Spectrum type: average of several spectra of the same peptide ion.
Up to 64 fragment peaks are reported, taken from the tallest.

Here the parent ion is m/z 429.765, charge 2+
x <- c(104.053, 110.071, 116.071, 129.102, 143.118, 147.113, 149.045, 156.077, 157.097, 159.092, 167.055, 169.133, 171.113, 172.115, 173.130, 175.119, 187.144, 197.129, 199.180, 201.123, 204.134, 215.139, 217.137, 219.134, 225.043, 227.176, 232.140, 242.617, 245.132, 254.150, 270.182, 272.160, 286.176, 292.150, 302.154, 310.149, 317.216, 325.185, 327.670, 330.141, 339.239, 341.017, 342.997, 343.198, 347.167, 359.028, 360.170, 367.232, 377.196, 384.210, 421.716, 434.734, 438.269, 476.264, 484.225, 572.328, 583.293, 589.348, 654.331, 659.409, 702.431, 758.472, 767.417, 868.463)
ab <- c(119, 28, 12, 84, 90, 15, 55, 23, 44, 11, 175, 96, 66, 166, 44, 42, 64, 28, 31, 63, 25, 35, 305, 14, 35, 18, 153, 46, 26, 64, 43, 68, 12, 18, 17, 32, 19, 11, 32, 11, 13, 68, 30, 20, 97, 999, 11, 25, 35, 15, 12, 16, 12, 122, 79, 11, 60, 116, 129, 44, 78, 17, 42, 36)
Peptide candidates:
- GVLLVMAR: 0.99
Modifications: none; Formula: C38H71N11O9S; Calculated monoisotopic mass: 857.5157 Da; Protein's organism: Escherichia coli
Matched peaks:
y1 175.12
y3 377.20
y4 476.26
y5 589.35
y6 702.43
b2 157.10
b3 270.18
y3-NH3 360.17
a2 129.10
imm(M) 104.05

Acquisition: The sample was sourced from Escherichia coli. For these spectra the fragmentation method was HCD.